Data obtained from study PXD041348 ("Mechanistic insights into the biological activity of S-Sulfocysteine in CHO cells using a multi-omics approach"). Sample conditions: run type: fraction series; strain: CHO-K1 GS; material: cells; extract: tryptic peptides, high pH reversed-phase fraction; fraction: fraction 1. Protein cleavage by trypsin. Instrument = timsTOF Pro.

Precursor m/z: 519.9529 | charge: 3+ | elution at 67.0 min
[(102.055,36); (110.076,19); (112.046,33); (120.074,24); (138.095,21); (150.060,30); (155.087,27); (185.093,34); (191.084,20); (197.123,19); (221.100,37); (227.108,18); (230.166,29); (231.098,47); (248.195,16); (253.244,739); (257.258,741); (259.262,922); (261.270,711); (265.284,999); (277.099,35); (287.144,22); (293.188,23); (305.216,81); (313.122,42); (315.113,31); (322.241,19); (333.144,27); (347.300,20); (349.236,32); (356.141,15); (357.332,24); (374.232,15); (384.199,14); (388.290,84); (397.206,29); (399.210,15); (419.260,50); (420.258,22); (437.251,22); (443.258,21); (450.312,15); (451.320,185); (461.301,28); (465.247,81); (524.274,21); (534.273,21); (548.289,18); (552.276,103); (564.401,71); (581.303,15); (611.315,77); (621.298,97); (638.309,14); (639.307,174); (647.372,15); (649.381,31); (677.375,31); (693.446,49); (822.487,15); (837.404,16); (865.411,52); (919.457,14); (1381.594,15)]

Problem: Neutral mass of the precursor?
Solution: Neutral mass: 1556.837 Da; formula: (m/z − 1.00728) × 3.

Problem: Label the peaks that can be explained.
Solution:
y1+: 451.32
y2+: 564.40
y3+: 693.45
y4+: 822.49
b1+: 465.25
b2+: 552.28
b3+: 639.31
b5+: 865.41
b3-H2O+: 621.30
a1+: 437.25
a3+: 611.32
a5+: 837.40
imm(E): 102.06
tag ion: 305.22

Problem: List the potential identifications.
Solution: (+304.21)-C(+57.02)SSPEEIK(+304.21)
ID confidence: 99%
Also possible: none in contention

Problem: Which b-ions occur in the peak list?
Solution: b1, b2, b3 and b5.

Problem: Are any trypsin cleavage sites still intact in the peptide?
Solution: Missed cleavages: none.

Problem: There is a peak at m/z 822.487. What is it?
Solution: Identity of m/z 822.487: y4+ - the last 4 residues (EEIK), charge 1+.